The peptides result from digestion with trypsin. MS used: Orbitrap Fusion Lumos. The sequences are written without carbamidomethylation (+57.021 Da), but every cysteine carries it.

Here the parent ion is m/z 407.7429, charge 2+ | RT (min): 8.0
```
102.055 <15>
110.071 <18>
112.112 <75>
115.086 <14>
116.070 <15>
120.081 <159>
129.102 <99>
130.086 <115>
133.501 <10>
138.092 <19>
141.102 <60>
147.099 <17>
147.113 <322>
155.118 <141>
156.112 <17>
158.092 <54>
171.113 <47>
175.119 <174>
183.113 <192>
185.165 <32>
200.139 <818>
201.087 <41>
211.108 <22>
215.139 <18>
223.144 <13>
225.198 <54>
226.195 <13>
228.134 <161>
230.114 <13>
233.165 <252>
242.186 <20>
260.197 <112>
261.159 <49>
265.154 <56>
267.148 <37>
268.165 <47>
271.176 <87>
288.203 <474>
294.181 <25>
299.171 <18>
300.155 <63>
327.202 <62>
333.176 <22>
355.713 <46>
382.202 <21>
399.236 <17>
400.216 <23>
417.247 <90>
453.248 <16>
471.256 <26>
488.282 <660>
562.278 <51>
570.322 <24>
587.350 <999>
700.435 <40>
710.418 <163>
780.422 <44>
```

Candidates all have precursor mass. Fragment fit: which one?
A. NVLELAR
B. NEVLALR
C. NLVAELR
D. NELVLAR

The answer is NLVAELR, option C. Matched ions (b and y): 4 for A, 3 for B, 9 for C and 2 for D.

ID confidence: 99%
Peak labels: y1 (175.119), y2 (288.203), y3 (417.247), y4 (488.282), y5 (587.350), y5^2 (294.181), y6 (700.435), b2 (228.134), b3 (327.202), y1-NH3 (158.092), y2-NH3 (271.176), y3-H2O (399.236), y3-NH3 (400.216), y4-NH3 (471.256), y5-NH3 (570.322), b2-NH3 (211.108), a2 (200.139), int. VA (171.113), int. AE (201.087), int. VAE (300.155), immonium E (102.055)